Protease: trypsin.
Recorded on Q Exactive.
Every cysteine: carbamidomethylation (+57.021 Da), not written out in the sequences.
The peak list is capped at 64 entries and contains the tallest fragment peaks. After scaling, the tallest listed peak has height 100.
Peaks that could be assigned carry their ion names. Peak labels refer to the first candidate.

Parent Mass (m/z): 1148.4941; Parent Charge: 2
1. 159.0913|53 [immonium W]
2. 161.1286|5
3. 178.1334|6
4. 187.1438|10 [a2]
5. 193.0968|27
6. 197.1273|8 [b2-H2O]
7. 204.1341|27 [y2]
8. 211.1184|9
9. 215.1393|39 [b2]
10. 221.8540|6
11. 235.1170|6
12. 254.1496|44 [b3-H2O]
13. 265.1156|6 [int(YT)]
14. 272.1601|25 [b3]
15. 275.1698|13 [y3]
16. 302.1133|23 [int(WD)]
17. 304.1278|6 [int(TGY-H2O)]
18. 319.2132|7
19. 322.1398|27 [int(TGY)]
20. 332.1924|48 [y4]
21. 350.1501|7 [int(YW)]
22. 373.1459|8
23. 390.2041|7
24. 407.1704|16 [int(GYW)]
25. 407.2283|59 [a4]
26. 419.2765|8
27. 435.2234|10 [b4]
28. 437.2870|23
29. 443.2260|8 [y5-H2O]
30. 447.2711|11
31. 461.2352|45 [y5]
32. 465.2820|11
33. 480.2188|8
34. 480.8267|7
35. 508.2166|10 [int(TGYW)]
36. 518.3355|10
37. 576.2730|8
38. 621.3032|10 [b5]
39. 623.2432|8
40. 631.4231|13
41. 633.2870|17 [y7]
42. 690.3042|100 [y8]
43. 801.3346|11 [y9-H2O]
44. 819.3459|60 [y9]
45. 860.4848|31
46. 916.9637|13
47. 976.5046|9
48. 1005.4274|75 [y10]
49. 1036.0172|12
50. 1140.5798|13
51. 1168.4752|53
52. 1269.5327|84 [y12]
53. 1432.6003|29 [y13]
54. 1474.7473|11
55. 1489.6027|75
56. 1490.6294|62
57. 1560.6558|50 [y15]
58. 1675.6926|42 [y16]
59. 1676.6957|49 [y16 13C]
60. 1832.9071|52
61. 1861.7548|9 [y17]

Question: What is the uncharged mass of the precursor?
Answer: Multiplying (m/z − 1.00728) by 2 gives a neutral mass of 2294.974 Da.

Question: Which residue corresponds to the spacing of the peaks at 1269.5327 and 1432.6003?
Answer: gap=163.0676; residue=tyrosine (Y); residue mass=163.0633

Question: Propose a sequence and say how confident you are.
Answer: LTGYWDAGYTYWEGGDEGAGK - near certain

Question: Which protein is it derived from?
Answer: Lipid A deacylase PagL (pagL, Q9HVD1), residues 60 to 80.

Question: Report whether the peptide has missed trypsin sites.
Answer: None.

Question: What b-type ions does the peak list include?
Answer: b2, b3, b4 and b5.